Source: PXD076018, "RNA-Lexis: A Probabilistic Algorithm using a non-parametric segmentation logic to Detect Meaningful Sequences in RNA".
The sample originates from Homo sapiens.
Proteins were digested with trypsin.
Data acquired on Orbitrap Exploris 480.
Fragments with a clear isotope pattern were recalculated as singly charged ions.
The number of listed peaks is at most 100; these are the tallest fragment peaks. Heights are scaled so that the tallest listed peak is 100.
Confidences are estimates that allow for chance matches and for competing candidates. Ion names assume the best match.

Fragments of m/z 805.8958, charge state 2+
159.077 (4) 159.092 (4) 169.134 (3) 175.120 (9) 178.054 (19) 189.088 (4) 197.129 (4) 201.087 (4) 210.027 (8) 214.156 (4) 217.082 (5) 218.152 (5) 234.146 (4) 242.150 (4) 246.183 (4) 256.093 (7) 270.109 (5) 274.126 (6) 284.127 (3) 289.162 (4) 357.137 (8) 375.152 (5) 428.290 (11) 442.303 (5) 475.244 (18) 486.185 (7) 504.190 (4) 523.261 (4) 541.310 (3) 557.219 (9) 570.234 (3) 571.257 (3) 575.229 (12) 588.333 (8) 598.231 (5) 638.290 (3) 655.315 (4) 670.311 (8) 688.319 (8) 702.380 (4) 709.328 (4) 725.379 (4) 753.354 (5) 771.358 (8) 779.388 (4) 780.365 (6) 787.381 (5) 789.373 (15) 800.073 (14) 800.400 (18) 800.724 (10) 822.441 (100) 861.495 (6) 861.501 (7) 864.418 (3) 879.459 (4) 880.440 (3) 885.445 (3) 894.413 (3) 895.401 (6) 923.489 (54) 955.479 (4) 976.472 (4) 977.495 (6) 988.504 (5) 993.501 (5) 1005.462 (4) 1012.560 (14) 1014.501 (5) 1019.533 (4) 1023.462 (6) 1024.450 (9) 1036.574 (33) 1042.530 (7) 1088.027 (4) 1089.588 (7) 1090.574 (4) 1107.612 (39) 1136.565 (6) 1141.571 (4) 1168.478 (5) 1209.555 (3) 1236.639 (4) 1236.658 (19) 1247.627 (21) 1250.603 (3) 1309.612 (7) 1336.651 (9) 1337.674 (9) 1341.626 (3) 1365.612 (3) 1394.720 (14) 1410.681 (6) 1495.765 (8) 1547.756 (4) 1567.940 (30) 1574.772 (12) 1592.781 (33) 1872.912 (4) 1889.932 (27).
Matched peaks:
| m/z | ion |
|---|---|
| 175.120 | y1+ |
| 289.162 | y2+ |
| 475.244 | y3+ |
| 588.333 | y4+ |
| 725.379 | y5+ |
| 822.441 | y6+ |
| 923.489 | y7+ |
| 1036.574 | y8+ |
| 1107.612 | y9+ |
| 1236.658 | y10+ |
| 1394.720 | y12+ |
| 1495.765 | y13+ |
| 217.082 | b2+ |
| 375.152 | b4+ |
| 504.190 | b5+ |
| 575.229 | b6+ |
| 688.319 | b7+ |
| 789.373 | b8+ |
| 1023.462 | b10+ |
| 1136.565 | b11+ |
| 1019.533 | y8-NH3+ |
| 1089.588 | y9-H2O+ |
| 1090.574 | y9-NH3+ |
| 256.093 | b3-H2O+ |
| 357.137 | b4-H2O+ |
| 486.185 | b5-H2O+ |
| 557.219 | b6-H2O+ |
| 670.311 | b7-H2O+ |
| 771.358 | b8-H2O+ |
| 1005.462 | b10-H2O+ |
| 189.088 | a2+ |
| 159.077 | int. TG |
| 201.087 | int. EA |
| 159.092 | imm(W) |
Sequences that fit:
1. DTGTEALTPHIWNR (99%)
Formula: C70H107N21O23; Precursor mass error: -4.9 ppm; Explained intensity: 49%; Bonds covered: 12 of 13; From protein: Protein PRRC2A (PRRC2A, P48634); Residues the ladder does not order: G3-T4